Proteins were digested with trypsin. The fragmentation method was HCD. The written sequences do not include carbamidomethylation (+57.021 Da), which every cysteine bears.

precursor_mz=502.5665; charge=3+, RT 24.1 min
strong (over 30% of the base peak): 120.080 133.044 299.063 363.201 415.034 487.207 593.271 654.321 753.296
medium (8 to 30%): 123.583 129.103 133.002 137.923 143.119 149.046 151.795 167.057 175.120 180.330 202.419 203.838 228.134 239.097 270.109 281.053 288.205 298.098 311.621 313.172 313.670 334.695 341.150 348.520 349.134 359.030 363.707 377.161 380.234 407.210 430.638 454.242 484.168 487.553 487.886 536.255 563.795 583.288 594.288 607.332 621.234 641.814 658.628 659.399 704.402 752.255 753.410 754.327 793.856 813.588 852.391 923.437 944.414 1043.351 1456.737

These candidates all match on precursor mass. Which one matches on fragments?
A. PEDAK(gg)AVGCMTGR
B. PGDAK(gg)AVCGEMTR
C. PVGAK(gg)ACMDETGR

Best fit: B

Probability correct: 0.99
Peak annotations: {"133.044": "immonium C(cam)", "175.120": "y1", "270.109": "b3", "341.150": "b4", "377.161": "y6 2+", "407.210": "y3", "536.255": "y4", "583.288": "b5", "593.271": "y5", "654.321": "b6", "753.296": "y6", "753.410": "b7", "852.391": "y7", "923.437": "y8"}